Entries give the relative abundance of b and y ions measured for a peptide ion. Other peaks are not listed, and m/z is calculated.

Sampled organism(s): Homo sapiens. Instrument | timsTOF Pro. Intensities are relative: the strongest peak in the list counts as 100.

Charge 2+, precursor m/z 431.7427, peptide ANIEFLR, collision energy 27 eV
288.203  55 <y2>
428.214  52 <b4>
435.271  56 <y3>
564.314  50 <y4>
677.398  51 <y5>
791.441  100 <y6>

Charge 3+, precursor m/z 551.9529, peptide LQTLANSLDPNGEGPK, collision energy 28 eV
343.198  62 <b3>
430.230  79 <y4>
456.282  65 <b4>
564.270  39 <y11^2>
599.789  100 <y12^2>
656.331  48 <y13^2>
1013.490  26 <y10>
1127.533  63 <y11>
1198.570  58 <y12>

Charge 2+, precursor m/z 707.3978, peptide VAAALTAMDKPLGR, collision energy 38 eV
242.150  80 <b3>
313.187  25 <b4>
426.271  25 <b5>
442.277  97 <y4>
527.319  39 <b6>
570.372  39 <y5>
598.356  32 <b7>
685.399  86 <y6>
816.440  68 <y7>
887.477  62 <y8>
988.524  100 <y9>
1069.571  23 <b11>
1101.609  8 <y10>
1172.646  16 <y11>
1314.720  29 <y13>

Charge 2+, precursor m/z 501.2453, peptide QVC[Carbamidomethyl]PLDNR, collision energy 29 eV
289.162  77 <y2>
388.165  29 <b3>
404.189  21 <y3>
517.273  36 <y4>
598.302  15 <b5>
614.326  100 <y5>
774.356  55 <y6>
873.425  21 <y7>

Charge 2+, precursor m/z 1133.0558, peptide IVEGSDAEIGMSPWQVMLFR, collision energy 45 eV
435.271  56 <y3>
566.312  86 <y4>
665.380  63 <y5>
672.320  62 <b7>
793.439  87 <y6>
801.362  24 <b8>
914.447  43 <b9>
971.468  83 <b10>
979.518  55 <y7>
1076.571  74 <y8>
1102.509  74 <b11>
1163.603  11 <y9>
1189.541  100 <b12>
1294.644  64 <y10>
1351.665  14 <y11>
1464.749  51 <y12>
1664.829  47 <y14>

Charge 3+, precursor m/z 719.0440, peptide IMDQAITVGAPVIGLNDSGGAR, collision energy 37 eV
360.159  50 <b3>
395.196  73 <y8^2>
447.231  59 <y5>
480.249  100 <y10^2>
488.217  27 <b4>
559.254  80 <b5>
562.258  81 <y6>
578.309  44 <y12^2>
672.339  42 <b6>
676.301  78 <y7>
773.386  50 <b7>
789.385  47 <y8>
846.406  62 <y9>
872.455  37 <b8>
929.476  31 <b9>
959.490  73 <y10>
1000.513  27 <b10>
1058.559  36 <y11>
1155.612  86 <y12>
1283.670  31 <y14>
1309.718  30 <b13>

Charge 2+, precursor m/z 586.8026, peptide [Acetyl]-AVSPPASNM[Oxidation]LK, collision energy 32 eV
494.261  100 <b5>
521.275  37 <y4>
565.298  69 <b6>
608.307  55 <y5>
776.397  66 <y7>
873.450  47 <y8>
960.482  50 <y9>
1026.492  32 <b10>

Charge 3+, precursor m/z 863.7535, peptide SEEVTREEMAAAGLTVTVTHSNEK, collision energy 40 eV
445.193  54 <b4>
477.230  71 <y4>
480.717  47 <b8^2>
507.764  44 <y9^2>
546.237  25 <b9^2>
546.241  67 <b5>
558.288  100 <y10^2>
581.756  82 <b10^2>
614.289  53 <y5>
614.830  64 <y11^2>
617.274  75 <b11^2>
643.341  55 <y12^2>
652.793  12 <b12^2>
681.304  71 <b13^2>
714.378  46 <y14^2>
715.337  48 <y6>
737.846  40 <b14^2>
788.370  52 <b15^2>
814.405  52 <y7>
815.417  36 <y16^2>
915.453  37 <y8>
960.427  34 <b8>
1014.521  20 <y9>
1073.034  65 <y20^2>
1091.467  21 <b9>
1115.569  30 <y10>
1162.505  24 <b10>
1222.074  46 <b23^2>
1228.653  39 <y11>
1233.542  34 <b11>
1285.675  17 <y12>
1304.579  33 <b12>
1361.600  40 <b13>

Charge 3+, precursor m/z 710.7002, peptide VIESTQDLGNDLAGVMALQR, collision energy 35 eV
213.160  31 <b2>
342.202  13 <b3>
387.718  27 <y7^2>
416.262  24 <y3>
429.234  61 <b4>
487.299  37 <y4>
530.282  19 <b5>
618.339  100 <y5>
658.341  13 <b6>
717.408  18 <y6>
773.368  42 <b7>
774.429  93 <y7>
845.466  67 <y8>
886.452  9 <b8>
943.473  14 <b9>
958.550  24 <y9>
1057.516  9 <b10>
1073.577  10 <y10>
1172.543  25 <b11>
1187.620  17 <y11>
1244.642  5 <y12>
1285.627  34 <b12>
1413.686  33 <b14>

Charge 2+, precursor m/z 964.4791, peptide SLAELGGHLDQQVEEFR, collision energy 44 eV
272.160  38 <b3>
401.203  51 <b4>
580.273  40 <y4>
765.389  45 <b8>
807.400  13 <y6>
878.473  34 <b9>
935.458  39 <y7>
993.500  71 <b10>
1050.485  57 <y8>
1163.569  100 <y9>
1249.617  23 <b12>
1414.671  29 <y12>
1606.771  21 <b15>

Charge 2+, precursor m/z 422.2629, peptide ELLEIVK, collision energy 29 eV
243.134  53 <b2>
246.181  58 <y2>
356.218  37 <b3>
359.265  51 <y3>
488.308  100 <y4>
601.392  27 <y5>
714.476  50 <y6>

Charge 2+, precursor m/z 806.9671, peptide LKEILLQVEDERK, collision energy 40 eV
242.186  57 <b2>
371.229  72 <b3>
432.257  74 <y3>
484.313  54 <b4>
547.283  72 <y4>
597.397  47 <b5>
676.326  47 <y5>
710.481  41 <b6>
775.394  44 <y6>
838.540  50 <b7>
903.453  70 <y7>
1016.537  100 <y8>
1066.651  32 <b9>
1129.621  34 <y9>
1181.678  48 <b10>
1242.705  47 <y10>
1371.748  39 <y11>

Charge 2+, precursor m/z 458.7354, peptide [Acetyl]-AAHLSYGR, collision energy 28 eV
322.151  23 <b3>
395.204  32 <y3>
435.235  40 <b4>
482.236  100 <y4>
595.320  91 <y5>
732.379  56 <y6>
803.416  52 <y7>

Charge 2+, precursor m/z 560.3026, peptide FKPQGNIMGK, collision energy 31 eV
276.171  59 <b2>
335.175  60 <y3>
448.259  74 <y4>
562.302  68 <y5>
619.323  100 <y6>
672.346  35 <b6>
785.430  93 <b7>
844.435  70 <y8>
973.492  29 <b9>